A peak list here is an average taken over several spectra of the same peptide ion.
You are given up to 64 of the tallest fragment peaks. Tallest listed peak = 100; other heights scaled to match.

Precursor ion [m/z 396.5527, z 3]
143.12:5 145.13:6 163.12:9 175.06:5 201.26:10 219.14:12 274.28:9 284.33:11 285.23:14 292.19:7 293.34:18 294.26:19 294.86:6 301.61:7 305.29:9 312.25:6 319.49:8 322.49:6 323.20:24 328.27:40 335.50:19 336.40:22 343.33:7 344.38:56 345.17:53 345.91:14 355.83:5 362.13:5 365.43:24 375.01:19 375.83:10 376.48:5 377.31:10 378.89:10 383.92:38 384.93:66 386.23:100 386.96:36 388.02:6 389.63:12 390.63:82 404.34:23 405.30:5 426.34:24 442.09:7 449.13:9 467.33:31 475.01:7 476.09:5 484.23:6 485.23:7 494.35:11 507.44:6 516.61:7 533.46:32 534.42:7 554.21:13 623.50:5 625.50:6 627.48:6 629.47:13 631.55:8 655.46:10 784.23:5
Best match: (itraq8)-VETQNHR, probability 0.99
Mods: an iTRAQ 8-plex tag on the N-terminus
Explained intensity: 26%
Bond coverage: 6 of 6
Residues the ladder does not order: none
Peak annotations:
y1 175.06
y2-H2O 294.26
y2 312.25
y5++ 328.27
a1 376.48
p-H2O+++ 390.63
b1 404.34
b1 isotope 405.30
y3 426.34
b6++ 507.44
b2 533.46
b2 isotope 534.42
y4 554.21
y5 655.46

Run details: Sample source (organism): Arabidopsis thaliana. MS2 fragmentation method: CID. Fragment tolerance: 0.5 m/z.